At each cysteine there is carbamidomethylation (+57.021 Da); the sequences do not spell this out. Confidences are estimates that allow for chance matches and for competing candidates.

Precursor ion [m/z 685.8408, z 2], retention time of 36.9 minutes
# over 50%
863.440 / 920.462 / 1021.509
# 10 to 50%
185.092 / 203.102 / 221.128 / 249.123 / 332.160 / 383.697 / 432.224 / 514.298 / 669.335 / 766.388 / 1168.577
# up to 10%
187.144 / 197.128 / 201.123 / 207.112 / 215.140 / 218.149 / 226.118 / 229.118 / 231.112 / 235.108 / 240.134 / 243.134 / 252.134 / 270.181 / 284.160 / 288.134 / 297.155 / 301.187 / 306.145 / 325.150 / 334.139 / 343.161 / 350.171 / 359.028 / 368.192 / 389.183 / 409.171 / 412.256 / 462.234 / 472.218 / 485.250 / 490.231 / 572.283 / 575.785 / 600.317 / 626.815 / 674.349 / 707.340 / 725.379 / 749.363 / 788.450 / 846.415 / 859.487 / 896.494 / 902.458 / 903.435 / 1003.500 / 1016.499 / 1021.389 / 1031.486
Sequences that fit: {"TTFTGPPPSFYR": "99%"}
PTMs: none
Formula: C65H91N15O18
Monoisotopic mass: 1369.6667 Da
Precursor mass error: +0.3 ppm
Bonds covered: 8 of 11
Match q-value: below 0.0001
Peak annotations: {"185.09": "b2-H2O", "203.10": "b2", "207.11": "internal SF-CO", "221.13": "internal TF-CO", "231.11": "internal TF-H2O", "235.11": "internal SF", "249.12": "internal TF", "252.13": "internal GPP", "288.13": "internal FTG-H2O", "306.15": "internal FTG", "332.16": "b3-H2O", "350.17": "b3", "383.70": "y6++", "432.22": "y7++", "485.25": "y3", "490.23": "b5-H2O", "572.28": "y4", "575.79": "y10-H2O++", "669.34": "y5", "749.36": "y6-NH3", "766.39": "y6", "846.42": "y7-NH3", "863.44": "y7", "902.46": "y8-H2O", "903.44": "y8-NH3", "920.46": "y8", "1003.50": "y9-H2O", "1021.51": "y9", "1168.58": "y10"}

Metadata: The material is from Thermochaetoides thermophila. Purified complex I reduced with TCEP, alkylated with IAA, digested on S-Trap, C18 desalted; nanoLC on 50 cm C18 column, 45 min gradient, Orbitrap Fusion Lumos data-dependent HCD. Recorded for this sample: material: purified mitochondrial complex I. Peptides were produced with trypsin as the protease. Spectra from Orbitrap Fusion Lumos, fragmentation method HCD.